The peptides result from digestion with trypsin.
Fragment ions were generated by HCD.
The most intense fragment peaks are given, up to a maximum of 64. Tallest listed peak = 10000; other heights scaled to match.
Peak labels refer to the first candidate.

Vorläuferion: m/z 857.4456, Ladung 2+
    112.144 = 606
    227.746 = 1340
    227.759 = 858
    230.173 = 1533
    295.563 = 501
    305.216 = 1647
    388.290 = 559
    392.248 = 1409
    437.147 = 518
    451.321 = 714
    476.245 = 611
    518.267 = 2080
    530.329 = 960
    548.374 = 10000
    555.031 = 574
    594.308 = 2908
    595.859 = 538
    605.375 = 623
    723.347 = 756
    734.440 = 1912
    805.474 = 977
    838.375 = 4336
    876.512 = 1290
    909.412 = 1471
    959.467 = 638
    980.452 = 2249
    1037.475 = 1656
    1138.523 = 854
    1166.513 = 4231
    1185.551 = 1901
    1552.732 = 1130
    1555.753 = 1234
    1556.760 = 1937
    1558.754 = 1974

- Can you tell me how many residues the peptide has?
  A total of 11 residues.

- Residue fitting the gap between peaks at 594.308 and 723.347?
  The observed gap, 129.039, agrees with the residue mass of glutamate (E), 129.043.

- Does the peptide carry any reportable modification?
  Modified: yes (a TMTpro tag on the N-terminus and a TMTpro tag on K11).

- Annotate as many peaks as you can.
  y2	548.374
b5	838.375
b9	1166.513
b3	594.308
b7	980.452
y4	734.440
b8	1037.475
cleaved tag	305.216
b6	909.412
b1	392.248
y6	876.512
y5	805.474
a9	1138.523
b4	723.347
y1	451.321

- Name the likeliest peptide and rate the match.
  #1 (tmtpro)-SSDEDAAGEPK(tmtpro) (very strong, 99%)

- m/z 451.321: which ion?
  m/z 451.321, ion y1, the last residue (K), charge 1+.

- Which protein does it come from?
  DNA-directed RNA polymerase III subunit RPC3 (POLR3C, Q9BUI4), residues 204 to 214.